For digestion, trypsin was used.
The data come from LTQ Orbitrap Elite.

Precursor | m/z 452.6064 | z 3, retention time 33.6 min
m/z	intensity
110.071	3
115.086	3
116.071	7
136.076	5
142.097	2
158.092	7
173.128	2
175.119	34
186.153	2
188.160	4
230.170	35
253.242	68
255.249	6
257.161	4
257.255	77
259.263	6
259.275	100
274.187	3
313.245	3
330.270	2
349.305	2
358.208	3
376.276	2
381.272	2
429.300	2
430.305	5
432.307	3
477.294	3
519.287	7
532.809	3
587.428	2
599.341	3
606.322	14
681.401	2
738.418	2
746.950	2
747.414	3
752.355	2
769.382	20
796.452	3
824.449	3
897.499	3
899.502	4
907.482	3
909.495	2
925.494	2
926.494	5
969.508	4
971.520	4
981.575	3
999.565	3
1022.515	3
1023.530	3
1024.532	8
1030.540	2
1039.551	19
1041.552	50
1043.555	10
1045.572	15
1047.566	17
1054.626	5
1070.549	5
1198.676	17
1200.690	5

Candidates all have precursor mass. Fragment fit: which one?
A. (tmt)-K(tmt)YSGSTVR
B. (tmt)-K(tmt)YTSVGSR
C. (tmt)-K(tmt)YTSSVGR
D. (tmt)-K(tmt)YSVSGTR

Candidate A, (tmt)-K(tmt)YSGSTVR.

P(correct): 99%
Ion assignments: 136.076 -> Y immonium | 158.092 -> y1-NH3 | 175.119 -> y1 | 230.170 -> cleaved tag | 257.161 -> y2-NH3 | 274.187 -> y2 | 358.208 -> y3-NH3 | 519.287 -> y5 | 532.809 -> b6-H2O++ | 587.428 -> b1 | 606.322 -> y6 | 752.355 -> y7-NH3 | 769.382 -> y7 | 981.575 -> b5